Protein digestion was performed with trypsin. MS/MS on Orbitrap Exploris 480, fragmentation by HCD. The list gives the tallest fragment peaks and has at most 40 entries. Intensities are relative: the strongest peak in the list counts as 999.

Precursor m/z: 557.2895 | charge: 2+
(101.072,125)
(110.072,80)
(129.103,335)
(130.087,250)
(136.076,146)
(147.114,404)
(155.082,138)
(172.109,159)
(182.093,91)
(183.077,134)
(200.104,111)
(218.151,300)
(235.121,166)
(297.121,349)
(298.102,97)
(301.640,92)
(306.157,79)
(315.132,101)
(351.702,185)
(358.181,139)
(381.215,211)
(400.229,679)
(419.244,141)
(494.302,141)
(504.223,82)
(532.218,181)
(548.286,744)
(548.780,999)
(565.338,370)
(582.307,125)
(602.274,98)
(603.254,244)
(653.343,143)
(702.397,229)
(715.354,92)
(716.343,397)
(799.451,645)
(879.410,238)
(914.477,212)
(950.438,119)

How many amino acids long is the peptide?
10 amino acid residues.

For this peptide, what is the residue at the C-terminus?
Lysine, K.

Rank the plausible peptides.
QADPHALYAK
Probability: 99%
Other candidates: nothing close

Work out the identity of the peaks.
y(1) at 147.114, y(2) at 218.151, y(3) at 381.215, y(4) at 494.302, y(5) at 565.338, y(6) at 702.397, y(6)++ at 351.702, y(7) at 799.451, y(7)++ at 400.229, y(8) at 914.477, b(2) at 200.104, b(3) at 315.132, y(1)-H2O at 129.103, y(1)-NH3 at 130.087, b(2)-H2O at 182.093, b(2)-NH3 at 183.077, b(3)-H2O at 297.121, b(3)-NH3 at 298.102, b(5)-NH3 at 532.218, b(6)-H2O at 602.274, b(6)-NH3 at 603.254, b(6)-H2O++ at 301.640, b(7)-H2O at 715.354, b(7)-NH3 at 716.343, b(7)-H2O++ at 358.181, b(8)-NH3 at 879.410, b(9)-NH3 at 950.438, a(1) at 101.072, a(2) at 172.109, precursor-H2O++ at 548.286, precursor-NH3++ at 548.780, int(PH) at 235.121, int(PHA) at 306.157, int(PHAL) at 419.244, int(PHALY) at 582.307, int(PHALYA) at 653.343, imm. H at 110.072, imm. Y at 136.076

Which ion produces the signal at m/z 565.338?
The ion y(5) accounts for m/z 565.338: the last 5 residues (ALYAK), charge 1+.

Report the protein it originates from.
Geranylgeranyl reductase (C3Y92_01515, A0A4P6HLP4, Solidesulfovibrio carbinolicus), residues 318 to 327.

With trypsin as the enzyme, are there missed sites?
None.